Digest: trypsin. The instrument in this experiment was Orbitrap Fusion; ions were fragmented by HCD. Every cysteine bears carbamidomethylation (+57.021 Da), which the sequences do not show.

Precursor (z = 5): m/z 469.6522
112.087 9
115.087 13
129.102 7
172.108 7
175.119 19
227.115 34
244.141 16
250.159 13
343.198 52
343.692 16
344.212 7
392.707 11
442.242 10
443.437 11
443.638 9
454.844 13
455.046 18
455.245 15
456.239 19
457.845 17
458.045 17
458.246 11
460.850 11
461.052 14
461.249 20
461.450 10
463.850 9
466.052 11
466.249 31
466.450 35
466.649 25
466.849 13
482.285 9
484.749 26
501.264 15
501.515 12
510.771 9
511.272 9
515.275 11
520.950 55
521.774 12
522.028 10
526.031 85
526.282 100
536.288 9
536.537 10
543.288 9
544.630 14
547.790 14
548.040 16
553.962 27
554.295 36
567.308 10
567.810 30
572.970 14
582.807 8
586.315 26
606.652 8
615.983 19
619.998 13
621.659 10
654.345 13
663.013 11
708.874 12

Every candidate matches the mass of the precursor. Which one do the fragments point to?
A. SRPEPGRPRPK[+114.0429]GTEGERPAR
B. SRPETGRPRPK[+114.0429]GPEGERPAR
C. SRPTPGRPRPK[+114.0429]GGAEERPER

Candidate B, SRPETGRPRPK[+114.0429]GPEGERPAR. b and y ions matched: 7 for A, 13 for B and 3 for C.

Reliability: 99%
Interpreted peaks: imm(R-NH3) = 112.087, y3++ = 172.108, y1+ = 175.119, b2-NH3+ = 227.115, b2+ = 244.141, y4++ = 250.159, b7++ = 392.707, y8++ = 456.239, p-H2O^5 = 466.052, p-NH3^5 = 466.249, p-NH3^5 iso1 = 466.450, p-NH3^5 iso2 = 466.649, p-NH3^5 iso3 = 466.849, y4-NH3+ = 482.285, y9++ = 484.749, b9-NH3++ = 510.771, b9-NH3++ iso1 = 511.272, y13+++ = 520.950, b14+++ = 553.962, b14+++ iso1 = 554.295, b10++ = 567.810, b15+++ = 572.970, b16+++ = 615.983, y11++ = 654.345, b12-NH3++ = 708.874